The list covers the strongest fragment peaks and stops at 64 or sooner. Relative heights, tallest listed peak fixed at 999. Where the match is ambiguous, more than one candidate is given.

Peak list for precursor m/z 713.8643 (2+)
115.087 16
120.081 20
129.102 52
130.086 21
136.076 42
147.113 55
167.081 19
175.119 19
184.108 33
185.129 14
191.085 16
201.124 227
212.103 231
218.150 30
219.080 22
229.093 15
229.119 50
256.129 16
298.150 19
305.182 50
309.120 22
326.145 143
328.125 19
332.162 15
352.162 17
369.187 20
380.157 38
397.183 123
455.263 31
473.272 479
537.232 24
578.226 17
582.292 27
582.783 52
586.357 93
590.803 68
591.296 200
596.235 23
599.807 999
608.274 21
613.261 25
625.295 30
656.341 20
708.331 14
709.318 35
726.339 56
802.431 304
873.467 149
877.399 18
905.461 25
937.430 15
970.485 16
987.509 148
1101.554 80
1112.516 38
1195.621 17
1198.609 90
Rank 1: DLPNNASEIPASAK
Posterior probability: 99%
Modifications: none
Elemental formula: C60H99N17O23
Monoisotopic mass: 1425.7100 Da
Error: +2.9 ppm
Explained intensity: 85%
Backbone bonds with an ion: 10 of 13
Precursor neutral mass: 1425.714 Da
Assignments: y1-H2O = 129.102 | y1-NH3 = 130.086 | y1 = 147.113 | int(PN-CO) = 184.108 | a2 = 201.124 | int(PN) = 212.103 | y2 = 218.150 | int(NN) = 229.093 | b2 = 229.119 | int(PAS) = 256.129 | y3 = 305.182 | int(PNN) = 326.145 | int(PNNA) = 397.183 | y5-H2O = 455.263 | y5 = 473.272 | b5-NH3 = 537.232 | y6 = 586.357 | y12-H2O++ = 590.803 | y12-NH3++ = 591.296 | y12++ = 599.807 | b6-NH3 = 608.274 | int(PNNASE) = 613.261 | b6 = 625.295 | y8 = 802.431 | y9 = 873.467 | b9-NH3 = 937.430 | y10-NH3 = 970.485 | y10 = 987.509 | y11 = 1101.554 | y12 = 1198.609

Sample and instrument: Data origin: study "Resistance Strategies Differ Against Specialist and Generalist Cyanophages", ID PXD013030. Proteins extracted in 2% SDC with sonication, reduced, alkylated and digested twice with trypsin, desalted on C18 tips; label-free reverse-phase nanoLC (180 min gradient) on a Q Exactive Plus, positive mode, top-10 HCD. Sample conditions: organism: Synechococcus; treatment: cyanophage infection. For digestion, trypsin was used. For these spectra the fragmentation method was HCD.